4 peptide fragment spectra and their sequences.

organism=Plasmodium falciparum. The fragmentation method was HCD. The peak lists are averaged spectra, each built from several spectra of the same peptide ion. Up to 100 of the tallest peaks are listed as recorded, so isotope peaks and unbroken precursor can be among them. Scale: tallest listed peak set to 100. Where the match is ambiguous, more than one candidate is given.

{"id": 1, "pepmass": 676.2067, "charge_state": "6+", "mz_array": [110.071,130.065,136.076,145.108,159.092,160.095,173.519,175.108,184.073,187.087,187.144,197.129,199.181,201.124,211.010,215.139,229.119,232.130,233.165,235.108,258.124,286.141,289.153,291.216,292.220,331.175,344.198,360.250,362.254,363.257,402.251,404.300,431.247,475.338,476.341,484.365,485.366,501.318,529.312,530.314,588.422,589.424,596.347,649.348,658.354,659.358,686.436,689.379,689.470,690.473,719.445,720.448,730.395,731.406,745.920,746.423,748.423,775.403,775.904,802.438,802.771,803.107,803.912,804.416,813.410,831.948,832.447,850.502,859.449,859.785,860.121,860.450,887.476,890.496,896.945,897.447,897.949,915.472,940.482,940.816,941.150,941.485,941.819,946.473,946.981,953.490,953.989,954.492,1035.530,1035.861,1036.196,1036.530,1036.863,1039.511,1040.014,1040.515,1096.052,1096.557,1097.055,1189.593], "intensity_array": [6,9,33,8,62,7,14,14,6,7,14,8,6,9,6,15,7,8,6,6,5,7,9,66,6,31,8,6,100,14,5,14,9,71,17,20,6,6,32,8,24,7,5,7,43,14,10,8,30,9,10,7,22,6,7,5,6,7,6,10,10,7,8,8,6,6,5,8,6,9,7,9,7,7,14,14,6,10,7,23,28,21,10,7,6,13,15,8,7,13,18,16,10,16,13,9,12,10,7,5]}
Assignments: 145.108 (cleaved tag), 159.092 (Imm-W), 160.095 (Imm-W M+1), 187.144 (int LT-CO), 197.129 (int LT-H2O), 201.124 (int SL), 215.139 (int LT), 229.119 (int VE), 258.124 (int AW), 286.141 (int DLG), 291.216 (y1), 292.220 (y1 M+1), 331.175 (b2), 362.254 (y2), 363.257 (y2 M+1), 402.251 (a3), 475.338 (y3), 476.341 (y3 M+1), 501.318 (a4), 529.312 (b4), 530.314 (b4 M+1), 588.422 (y4), 589.424 (y4 M+1), 658.354 (b5), 659.358 (b5 M+1), 689.470 (y5), 690.473 (y5 M+1), 887.476 (a7), 915.472 (b7)
Putative peptide: [iTRAQ4plex]-ADVVEAWIADK[iTRAQ4plex]ETSLK[iTRAQ4plex]TNGNGADLGDFLTLLAK[iTRAQ4plex]
Assignment confidence: very likely, 90%
PTMs: an iTRAQ 4-plex tag on the N-terminus, an iTRAQ 4-plex tag on K11, an iTRAQ 4-plex tag on K16 and an iTRAQ 4-plex tag on K33
Bond coverage: 9 of 32

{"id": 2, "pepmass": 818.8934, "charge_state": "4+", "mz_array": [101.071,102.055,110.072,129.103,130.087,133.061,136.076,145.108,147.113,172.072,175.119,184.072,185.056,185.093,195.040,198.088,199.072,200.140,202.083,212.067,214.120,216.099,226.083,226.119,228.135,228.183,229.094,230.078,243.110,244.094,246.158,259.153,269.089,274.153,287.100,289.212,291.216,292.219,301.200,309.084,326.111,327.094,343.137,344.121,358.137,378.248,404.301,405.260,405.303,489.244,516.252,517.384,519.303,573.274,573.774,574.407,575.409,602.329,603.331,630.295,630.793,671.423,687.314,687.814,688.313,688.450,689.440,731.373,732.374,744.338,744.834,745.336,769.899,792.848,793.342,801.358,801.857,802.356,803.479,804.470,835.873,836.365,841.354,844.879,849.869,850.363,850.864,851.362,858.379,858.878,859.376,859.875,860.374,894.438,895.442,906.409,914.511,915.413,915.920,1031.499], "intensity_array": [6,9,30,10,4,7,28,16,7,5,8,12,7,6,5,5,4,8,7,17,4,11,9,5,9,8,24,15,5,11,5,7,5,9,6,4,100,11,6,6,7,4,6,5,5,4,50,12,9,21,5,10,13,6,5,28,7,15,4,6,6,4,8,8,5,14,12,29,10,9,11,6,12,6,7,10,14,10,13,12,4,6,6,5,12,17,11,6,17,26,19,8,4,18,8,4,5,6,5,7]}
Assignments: 101.071 (Imm-Q), 102.055 (Imm-E), 110.072 (Imm-H), 136.076 (Imm-Y), 145.108 (cleaved tag), 172.072 (int NG), 198.088 (int SQ-H2O), 200.140 (int NI-CO), 202.083 (int DN-CO), 216.099 (int SQ), 228.135 (int NI), 229.094 (int NN), 230.078 (int DN), 243.110 (int NQ), 244.094 (int QD), 246.158 (a1), 274.153 (b1), 287.100 (int DNG), 291.216 (y1), 292.219 (y1 M+1), 343.137 (int NNN), 358.137 (int NQD), 404.301 (y2), 405.303 (y2 M+1), 489.244 (b3), 516.252 (b7(2+)), 517.384 (y3), 573.274 (b8(2+)), 573.774 (b8(2+) M+1), 574.407 (y4), 575.409 (y4 M+1), 602.329 (b4), 603.331 (b4 M+1), 630.295 (b9(2+)), 630.793 (b9(2+) M+1), 671.423 (y5-NH3), 687.314 (b10(2+)), 687.814 (b10(2+) M+1), 688.313 (b10(2+) M+2), 688.450 (y5), 731.373 (b5), 732.374 (b5 M+1), 744.338 (b11(2+)), 744.834 (b11(2+) M+1), 745.336 (b11(2+) M+2), 792.848 (b12-NH3(2+)), 793.342 (b12-NH3(2+) M+1), 801.358 (b12(2+)), 801.857 (b12(2+) M+1), 802.356 (b12(2+) M+2), 803.479 (y6), 804.470 (y6 M+1), 849.869 (b13-NH3(2+)), 850.363 (b13-NH3(2+) M+1), 850.864 (b13-NH3(2+) M+2), 851.362 (b13-NH3(2+) M+3), 858.379 (b13(2+)), 858.878 (b13(2+) M+1), 859.376 (b13(2+) M+2), 859.875 (b13(2+) M+3), 894.438 (b6), 895.442 (b6 M+1), 906.409 (b14-NH3(2+)), 914.511 (y7-NH3), 1031.499 (b7)
Putative peptide: [iTRAQ4plex]-ESQIEYHNNNNNNINNGNNQDNGLIK[iTRAQ4plex]
Assignment confidence: near certain, 99%
PTMs: an iTRAQ 4-plex tag on the N-terminus and an iTRAQ 4-plex tag on K26
Bond coverage: 18 of 25

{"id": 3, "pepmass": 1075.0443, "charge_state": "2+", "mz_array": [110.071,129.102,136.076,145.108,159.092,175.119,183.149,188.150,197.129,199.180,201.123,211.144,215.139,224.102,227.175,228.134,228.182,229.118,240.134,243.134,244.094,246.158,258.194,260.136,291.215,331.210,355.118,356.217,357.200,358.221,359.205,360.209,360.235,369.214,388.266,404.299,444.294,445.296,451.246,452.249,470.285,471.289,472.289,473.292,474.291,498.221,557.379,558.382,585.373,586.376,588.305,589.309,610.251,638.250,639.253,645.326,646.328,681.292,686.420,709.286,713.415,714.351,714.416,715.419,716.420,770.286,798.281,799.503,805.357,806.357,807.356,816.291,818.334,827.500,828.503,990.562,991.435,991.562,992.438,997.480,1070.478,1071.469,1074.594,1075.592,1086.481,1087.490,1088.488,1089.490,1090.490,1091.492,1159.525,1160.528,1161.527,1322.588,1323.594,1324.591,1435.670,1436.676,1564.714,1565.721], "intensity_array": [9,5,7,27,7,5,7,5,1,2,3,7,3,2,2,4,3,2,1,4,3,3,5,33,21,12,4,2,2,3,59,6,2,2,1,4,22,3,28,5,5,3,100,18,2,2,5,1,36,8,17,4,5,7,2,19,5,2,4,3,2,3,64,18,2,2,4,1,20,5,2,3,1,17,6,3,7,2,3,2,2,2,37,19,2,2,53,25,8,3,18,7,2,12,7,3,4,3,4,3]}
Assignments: 110.071 (Imm-H), 136.076 (Imm-Y), 145.108 (cleaved tag), 159.092 (Imm-W), 199.180 (int LI-CO), 215.139 (int IE-CO), 227.175 (int LI), 243.134 (int IE), 260.136 (b1), 291.215 (y1), 331.210 (a2), 355.118 (int C[Carbamidomethyl]GH), 356.217 (int LIE), 359.205 (b2), 360.209 (b2 M+1), 444.294 (a3), 445.296 (a3 M+1), 451.246 (y2), 452.249 (y2 M+1), 472.289 (b3), 473.292 (b3 M+1), 474.291 (b3 M+2), 557.379 (a4), 558.382 (a4 M+1), 585.373 (b4), 586.376 (b4 M+1), 588.305 (y3), 589.309 (y3 M+1), 638.250 (int PWC[Carbamidomethyl]GH), 639.253 (int PWC[Carbamidomethyl]GH M+1), 645.326 (y4), 646.328 (y4 M+1), 686.420 (a5), 714.416 (b5), 715.419 (b5 M+1), 716.420 (b5 M+2), 798.281 (int PWC[Carbamidomethyl]GHC[Carbamidomethyl]), 799.503 (a6), 805.357 (y5), 806.357 (y5 M+1), 807.356 (y5 M+2), 827.500 (b6), 828.503 (b6 M+1), 990.562 (b7), 991.435 (y6), 991.562 (b7 M+1), 992.438 (y6 M+1), 1088.488 (y7), 1089.490 (y7 M+1), 1090.490 (y7 M+2), 1091.492 (y7 M+3), 1159.525 (y8), 1160.528 (y8 M+1), 1161.527 (y8 M+2), 1322.588 (y9), 1323.594 (y9 M+1), 1324.591 (y9 M+2), 1435.670 (y10), 1436.676 (y10 M+1), 1564.714 (y11), 1565.721 (y11 M+1)
Putative peptide: [iTRAQ4plex]-DVLIEIYAPWC[Carbamidomethyl]GHC[Carbamidomethyl]K[iTRAQ4plex]
Assignment confidence: near certain, 99%
PTMs: an iTRAQ 4-plex tag on the N-terminus, carbamidomethylation on C11, carbamidomethylation on C14 and an iTRAQ 4-plex tag on K15
Bond coverage: 14 of 14

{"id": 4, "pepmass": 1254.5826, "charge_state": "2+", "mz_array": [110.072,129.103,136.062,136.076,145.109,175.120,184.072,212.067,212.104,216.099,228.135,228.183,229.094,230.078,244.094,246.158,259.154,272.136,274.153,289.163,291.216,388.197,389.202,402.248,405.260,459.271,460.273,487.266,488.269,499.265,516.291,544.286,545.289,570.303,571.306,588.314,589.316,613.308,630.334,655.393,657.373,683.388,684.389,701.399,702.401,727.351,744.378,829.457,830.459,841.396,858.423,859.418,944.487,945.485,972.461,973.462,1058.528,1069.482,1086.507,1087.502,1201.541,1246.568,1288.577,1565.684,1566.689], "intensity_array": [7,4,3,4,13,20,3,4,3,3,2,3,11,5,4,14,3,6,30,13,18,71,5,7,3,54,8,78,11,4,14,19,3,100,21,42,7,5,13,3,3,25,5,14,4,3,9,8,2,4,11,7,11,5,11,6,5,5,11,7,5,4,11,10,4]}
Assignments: 136.076 (Imm-Y), 145.109 (cleaved tag), 175.120 (y1), 216.099 (int QD-CO), 228.135 (int NI), 229.094 (int NN), 230.078 (int DN), 244.094 (int QD), 246.158 (a1), 272.136 (y2-NH3), 274.153 (b1), 289.163 (y2), 388.197 (b2), 389.202 (b2 M+1), 402.248 (y3), 459.271 (a3), 460.273 (a3 M+1), 487.266 (b3), 488.269 (b3 M+1), 499.265 (y4-NH3), 516.291 (y4), 570.303 (b4-H2O), 571.306 (b4-H2O M+1), 588.314 (b4), 589.316 (b4 M+1), 613.308 (y5-NH3), 630.334 (y5), 683.388 (b5-H2O), 684.389 (b5-H2O M+1), 701.399 (b5), 702.401 (b5 M+1), 727.351 (y6-NH3), 744.378 (y6), 829.457 (b6), 830.459 (b6 M+1), 841.396 (y7-NH3), 858.423 (y7), 859.418 (y7 M+1), 944.487 (b7), 945.485 (b7 M+1), 972.461 (y8), 973.462 (y8 M+1), 1058.528 (b8), 1069.482 (y9-NH3), 1086.507 (y9), 1087.502 (y9 M+1)
Putative peptide: [iTRAQ4plex]-ENVTIQDNYSNNNNNNNINR
Assignment confidence: near certain, 99%
PTMs: an iTRAQ 4-plex tag on the N-terminus
Bond coverage: 17 of 19